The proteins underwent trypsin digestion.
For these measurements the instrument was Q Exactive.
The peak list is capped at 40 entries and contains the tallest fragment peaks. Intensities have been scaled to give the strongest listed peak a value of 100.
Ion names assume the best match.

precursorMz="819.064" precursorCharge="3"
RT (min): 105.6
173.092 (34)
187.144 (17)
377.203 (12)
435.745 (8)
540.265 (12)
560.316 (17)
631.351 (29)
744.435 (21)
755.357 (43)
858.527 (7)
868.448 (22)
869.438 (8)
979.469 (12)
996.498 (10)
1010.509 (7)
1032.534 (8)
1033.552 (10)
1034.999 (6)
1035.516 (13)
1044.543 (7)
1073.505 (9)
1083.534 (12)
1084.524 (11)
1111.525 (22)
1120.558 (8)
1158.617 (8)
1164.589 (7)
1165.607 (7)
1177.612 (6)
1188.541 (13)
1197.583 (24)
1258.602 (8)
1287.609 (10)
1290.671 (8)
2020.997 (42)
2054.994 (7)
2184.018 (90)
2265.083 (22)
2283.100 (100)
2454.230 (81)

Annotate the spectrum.
b2 at 173.092 | y3 at 377.203 | y4 at 540.265 | y6 at 755.357 | y7 at 868.448 | y8-NH3 at 979.469 | y8 at 996.498 | y16 2+ at 1034.999 | b9 at 1083.534 | y9 at 1111.525 | b10 at 1197.583 | y10 at 1258.602 | y17 at 2184.018 | y18-H2O at 2265.083 | y18 at 2283.100

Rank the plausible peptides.
  TAVDTYRYLNFDQLSQYTEK | near certain, 99%
Probably mixed in: TLESGRAVAFMMDDALLAGERAK [z=3] - y5 at 560.316 | y6 at 631.351 | y7 at 744.435 | y11 at 1158.617